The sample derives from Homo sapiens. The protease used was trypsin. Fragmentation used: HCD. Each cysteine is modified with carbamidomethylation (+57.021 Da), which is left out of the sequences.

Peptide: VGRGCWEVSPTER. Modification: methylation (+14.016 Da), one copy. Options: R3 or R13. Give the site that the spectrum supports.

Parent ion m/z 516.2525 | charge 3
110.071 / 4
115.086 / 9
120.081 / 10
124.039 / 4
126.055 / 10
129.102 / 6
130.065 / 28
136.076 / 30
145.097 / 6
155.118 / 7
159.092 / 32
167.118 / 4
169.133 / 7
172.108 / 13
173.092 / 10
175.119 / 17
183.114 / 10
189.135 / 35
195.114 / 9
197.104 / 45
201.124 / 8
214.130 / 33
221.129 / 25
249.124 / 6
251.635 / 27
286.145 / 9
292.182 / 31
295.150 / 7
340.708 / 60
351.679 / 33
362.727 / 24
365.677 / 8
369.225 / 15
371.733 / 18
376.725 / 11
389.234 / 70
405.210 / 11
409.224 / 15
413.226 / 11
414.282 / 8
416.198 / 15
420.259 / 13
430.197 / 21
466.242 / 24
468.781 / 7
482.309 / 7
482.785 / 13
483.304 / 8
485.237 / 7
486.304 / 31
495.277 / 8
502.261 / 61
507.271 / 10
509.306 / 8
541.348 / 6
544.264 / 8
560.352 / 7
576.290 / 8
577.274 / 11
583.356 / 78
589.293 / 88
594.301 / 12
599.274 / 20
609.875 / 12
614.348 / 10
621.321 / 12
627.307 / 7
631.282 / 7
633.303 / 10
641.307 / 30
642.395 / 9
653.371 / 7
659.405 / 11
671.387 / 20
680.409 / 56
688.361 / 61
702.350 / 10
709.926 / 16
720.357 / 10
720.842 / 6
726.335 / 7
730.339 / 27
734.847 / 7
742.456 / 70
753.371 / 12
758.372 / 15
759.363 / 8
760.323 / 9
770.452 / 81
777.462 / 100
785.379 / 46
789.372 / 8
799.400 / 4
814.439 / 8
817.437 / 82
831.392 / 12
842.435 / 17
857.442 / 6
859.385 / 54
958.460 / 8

The modification lies on R3, hence VGR(+14.02)GCWEVSPTER. What is seen for y4 at 502.261, y5 at 589.293 and y6 at 688.361 fits R3 and does not fit R13.

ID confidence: firm
Marked peaks: [(129.10, "a2"), (159.09, "Imm-W"), (175.12, "y1"), (251.64, "y4^2+"), (286.15, "y5-H2O^2+"), (295.15, "y5^2+"), (365.68, "b6^2+"), (405.21, "y3"), (430.20, "b7^2+"), (485.24, "y4-NH3"), (502.26, "y4"), (544.26, "b5"), (589.29, "y5"), (688.36, "y6"), (702.35, "a6"), (730.34, "b6"), (799.40, "y7-H2O"), (831.39, "a7"), (859.39, "b7"), (958.46, "b8")]